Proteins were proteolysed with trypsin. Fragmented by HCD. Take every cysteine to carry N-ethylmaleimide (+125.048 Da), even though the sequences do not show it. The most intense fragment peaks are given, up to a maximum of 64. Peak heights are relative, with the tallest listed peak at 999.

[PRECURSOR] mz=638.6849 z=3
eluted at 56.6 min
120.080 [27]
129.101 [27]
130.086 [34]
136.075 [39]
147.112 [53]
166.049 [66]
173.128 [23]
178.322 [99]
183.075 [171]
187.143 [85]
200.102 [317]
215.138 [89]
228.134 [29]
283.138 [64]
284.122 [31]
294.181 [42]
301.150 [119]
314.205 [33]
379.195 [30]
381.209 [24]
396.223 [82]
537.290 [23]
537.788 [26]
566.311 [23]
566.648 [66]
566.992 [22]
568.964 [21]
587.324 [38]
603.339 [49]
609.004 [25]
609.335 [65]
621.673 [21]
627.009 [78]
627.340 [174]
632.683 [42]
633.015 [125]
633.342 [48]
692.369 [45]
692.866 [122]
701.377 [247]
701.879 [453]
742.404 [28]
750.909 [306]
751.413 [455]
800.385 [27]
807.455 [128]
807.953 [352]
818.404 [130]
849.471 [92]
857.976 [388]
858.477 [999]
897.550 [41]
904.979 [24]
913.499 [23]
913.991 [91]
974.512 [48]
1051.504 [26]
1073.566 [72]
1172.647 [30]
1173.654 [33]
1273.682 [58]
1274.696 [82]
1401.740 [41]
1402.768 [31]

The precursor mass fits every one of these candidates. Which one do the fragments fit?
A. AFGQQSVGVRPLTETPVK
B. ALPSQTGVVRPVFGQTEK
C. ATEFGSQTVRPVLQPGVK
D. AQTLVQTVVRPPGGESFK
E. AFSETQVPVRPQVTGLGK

Answer: D
The counts of b and y ions that match are 1 for A, 1 for B, 1 for C, 17 for D and 1 for E.

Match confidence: confident, 99%
Marked peaks: {"120.080": "imm(F)", "129.101": "y1-H2O", "130.086": "y1-NH3", "147.112": "y1", "183.075": "b2-NH3", "187.143": "internal-TL-CO", "200.102": "b2", "215.138": "internal-TL", "228.134": "internal-VQ", "283.138": "b3-H2O", "284.122": "b3-NH3", "294.181": "y2", "301.150": "b3", "314.205": "internal-TLV", "381.209": "y3", "396.223": "b4-H2O", "537.290": "y10++", "537.788": "y10++ M+1", "632.683": "parent-H2O+++", "633.015": "parent-NH3+++", "692.369": "y13-H2O++", "692.866": "y13-NH3++", "701.377": "y13++", "742.404": "b7", "750.909": "y14++", "751.413": "y14++ M+1", "800.385": "y8-H2O", "807.455": "y15++", "818.404": "y8", "849.471": "y16-NH3++", "857.976": "y16++", "913.499": "y17-NH3++", "974.512": "y9", "1073.566": "y10", "1172.647": "y11", "1173.654": "y11 M+1", "1273.682": "y12", "1274.696": "y12 M+1", "1401.740": "y13"}